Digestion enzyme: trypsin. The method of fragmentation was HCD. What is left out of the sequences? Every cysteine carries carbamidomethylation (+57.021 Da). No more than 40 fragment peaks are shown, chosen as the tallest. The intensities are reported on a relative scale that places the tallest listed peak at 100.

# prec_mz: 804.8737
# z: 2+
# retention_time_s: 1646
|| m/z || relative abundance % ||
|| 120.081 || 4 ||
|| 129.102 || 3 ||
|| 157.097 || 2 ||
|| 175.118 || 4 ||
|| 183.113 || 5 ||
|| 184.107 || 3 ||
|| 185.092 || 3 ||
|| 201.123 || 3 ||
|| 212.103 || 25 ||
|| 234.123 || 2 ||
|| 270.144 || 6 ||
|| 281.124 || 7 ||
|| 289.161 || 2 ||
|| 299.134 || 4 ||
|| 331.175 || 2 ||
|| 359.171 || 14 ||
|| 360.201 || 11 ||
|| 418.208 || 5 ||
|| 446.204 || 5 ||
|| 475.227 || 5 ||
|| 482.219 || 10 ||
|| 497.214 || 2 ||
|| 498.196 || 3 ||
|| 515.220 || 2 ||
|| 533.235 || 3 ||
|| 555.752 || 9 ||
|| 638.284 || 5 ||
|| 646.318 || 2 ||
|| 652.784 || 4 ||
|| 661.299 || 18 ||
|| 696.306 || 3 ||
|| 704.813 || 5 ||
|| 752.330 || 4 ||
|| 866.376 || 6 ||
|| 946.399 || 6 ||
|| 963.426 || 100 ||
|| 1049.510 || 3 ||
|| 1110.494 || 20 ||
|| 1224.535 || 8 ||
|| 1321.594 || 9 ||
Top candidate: ISSPNFPNNYDANR (0.99)
Modified residues: none
Bond coverage: 12 of 13
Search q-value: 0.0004
Specificity: one end was not made by the enzyme
Marked peaks:
  120.08 imm F
  157.10 int(SP-28)
  175.12 y1
  183.11 b2-18
  184.11 int(PN-28)
  185.09 int(SP)
  201.12 b2
  212.10 int(PN)
  270.14 b3-18
  281.12 int(SPN-18)
  289.16 y2
  299.13 int(SPN)
  359.17 int(PNF)
  360.20 y3
  446.20 int(SPNF)
  475.23 y4
  482.22 y8(2+)
  555.75 y9(2+)
  638.28 y5
  646.32 b6
  652.78 y11-17(2+)
  661.30 y11(2+)
  696.31 y12-17(2+)
  704.81 y12(2+)
  752.33 y6
  866.38 y7
  946.40 y8-17
  963.43 y8
  1110.49 y9
  1224.54 y10
  1321.59 y11